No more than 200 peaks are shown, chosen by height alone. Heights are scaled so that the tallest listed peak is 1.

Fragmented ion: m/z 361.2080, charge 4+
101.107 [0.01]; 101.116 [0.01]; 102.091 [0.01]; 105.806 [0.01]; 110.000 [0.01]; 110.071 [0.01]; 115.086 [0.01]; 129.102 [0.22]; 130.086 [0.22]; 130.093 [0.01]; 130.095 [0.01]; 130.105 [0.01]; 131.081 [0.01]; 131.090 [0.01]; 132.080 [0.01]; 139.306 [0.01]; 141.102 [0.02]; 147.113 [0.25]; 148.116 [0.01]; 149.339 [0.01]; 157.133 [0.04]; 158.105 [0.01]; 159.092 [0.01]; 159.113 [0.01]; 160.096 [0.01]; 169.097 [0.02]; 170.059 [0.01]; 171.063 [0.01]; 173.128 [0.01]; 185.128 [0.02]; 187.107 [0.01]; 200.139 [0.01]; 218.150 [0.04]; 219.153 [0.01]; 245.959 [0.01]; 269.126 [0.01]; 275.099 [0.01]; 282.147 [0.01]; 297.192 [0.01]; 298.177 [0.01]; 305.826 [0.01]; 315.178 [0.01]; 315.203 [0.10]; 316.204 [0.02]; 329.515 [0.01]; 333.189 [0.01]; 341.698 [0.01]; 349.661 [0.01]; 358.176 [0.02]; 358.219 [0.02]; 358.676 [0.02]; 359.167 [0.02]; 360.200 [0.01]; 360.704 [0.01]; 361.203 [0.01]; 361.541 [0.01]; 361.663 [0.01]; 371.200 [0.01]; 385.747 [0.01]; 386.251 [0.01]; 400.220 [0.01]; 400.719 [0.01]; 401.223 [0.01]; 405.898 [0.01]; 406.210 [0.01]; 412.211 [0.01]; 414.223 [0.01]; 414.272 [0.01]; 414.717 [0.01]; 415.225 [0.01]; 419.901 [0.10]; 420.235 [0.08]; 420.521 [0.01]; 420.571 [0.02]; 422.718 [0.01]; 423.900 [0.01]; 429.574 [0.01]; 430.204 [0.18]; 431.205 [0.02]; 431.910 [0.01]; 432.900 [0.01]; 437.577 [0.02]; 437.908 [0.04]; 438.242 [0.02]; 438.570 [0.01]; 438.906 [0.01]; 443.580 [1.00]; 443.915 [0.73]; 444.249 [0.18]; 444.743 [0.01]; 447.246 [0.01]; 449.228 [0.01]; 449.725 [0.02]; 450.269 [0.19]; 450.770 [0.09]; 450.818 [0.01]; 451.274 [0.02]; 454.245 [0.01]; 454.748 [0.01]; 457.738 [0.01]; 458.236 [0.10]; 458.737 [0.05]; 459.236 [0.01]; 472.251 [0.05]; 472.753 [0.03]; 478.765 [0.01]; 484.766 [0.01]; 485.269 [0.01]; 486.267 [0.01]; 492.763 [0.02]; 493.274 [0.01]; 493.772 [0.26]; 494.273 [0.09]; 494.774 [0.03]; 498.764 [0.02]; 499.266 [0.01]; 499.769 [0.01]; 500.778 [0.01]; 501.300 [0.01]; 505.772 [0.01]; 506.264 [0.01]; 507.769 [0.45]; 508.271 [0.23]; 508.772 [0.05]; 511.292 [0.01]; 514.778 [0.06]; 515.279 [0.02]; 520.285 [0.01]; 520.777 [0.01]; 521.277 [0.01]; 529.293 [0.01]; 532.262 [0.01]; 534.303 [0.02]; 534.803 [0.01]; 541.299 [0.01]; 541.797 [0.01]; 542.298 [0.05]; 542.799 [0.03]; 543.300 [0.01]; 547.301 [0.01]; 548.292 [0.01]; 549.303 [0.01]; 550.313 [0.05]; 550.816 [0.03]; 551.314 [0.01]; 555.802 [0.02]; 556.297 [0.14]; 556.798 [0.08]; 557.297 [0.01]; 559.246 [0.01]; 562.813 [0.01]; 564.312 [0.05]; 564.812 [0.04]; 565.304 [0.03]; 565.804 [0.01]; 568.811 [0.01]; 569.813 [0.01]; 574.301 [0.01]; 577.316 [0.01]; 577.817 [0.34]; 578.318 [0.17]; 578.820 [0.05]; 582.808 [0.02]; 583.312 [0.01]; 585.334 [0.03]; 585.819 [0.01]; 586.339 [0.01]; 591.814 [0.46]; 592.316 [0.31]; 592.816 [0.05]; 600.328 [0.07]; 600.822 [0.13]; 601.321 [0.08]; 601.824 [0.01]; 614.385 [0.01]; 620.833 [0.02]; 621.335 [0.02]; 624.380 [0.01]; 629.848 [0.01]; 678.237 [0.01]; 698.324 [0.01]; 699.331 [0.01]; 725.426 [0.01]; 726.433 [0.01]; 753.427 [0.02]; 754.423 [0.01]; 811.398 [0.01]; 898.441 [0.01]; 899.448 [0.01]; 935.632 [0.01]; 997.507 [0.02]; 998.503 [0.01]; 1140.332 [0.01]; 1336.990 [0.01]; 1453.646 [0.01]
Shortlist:
#1 IASRDERISVPAK (99%)
Precursor mass error: -1.4 ppm
Intensity explained: 48%
Cleavages seen: 10 of 12
Protein's organism: Homo sapiens
Observed mass: 1440.803 Da
Order taken from the database: S3-D5
Fragment assignments:
y1: 147.113
y2: 218.150
y3: 315.203
y3^2: 158.105
y4: 414.272
y5: 501.300
y6: 614.385
y7^2: 385.747
y8^2: 450.269
y11^3: 419.901
y11^4: 315.178
y12^3: 443.580
b2: 185.128
b7^2: 414.717
b9^2: 514.778
b10^2: 564.312
y1-18: 129.102
y1-17: 130.086
y2-18: 200.139
y3-18: 297.192
y3-17: 298.177
y10-17^2: 577.316
y11-17^2: 620.833
b7-17: 811.398
b7-17^2: 406.210
b9-18^2: 505.772
b9-17^2: 506.264
b10-17^2: 555.802
a2: 157.133
internal PA-28: 141.102
internal SV-28: 159.113
internal PA: 169.097
internal SV: 187.107
internal SRD: 359.167
internal ASRD: 430.204
internal ERIS: 486.267
immonium K: 101.107
y1 M+1: 148.116
y2 M+1: 219.153
y3 M+1: 316.204
y7^2 M+1: 386.251
y11^3 M+1: 420.235
y11^3 M+2: 420.571
internal ASRD M+1: 431.205
y12^3 M+1: 443.915
y12^3 M+2: 444.249
y8^2 M+1: 450.770
y8^2 M+2: 451.274
b9^2 M+1: 515.279
b10^2 M+1: 564.812
y11-17^2 M+1: 621.335

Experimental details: Sample: Homo sapiens. Protein digestion was performed with trypsin. Which fragmentation method? HCD.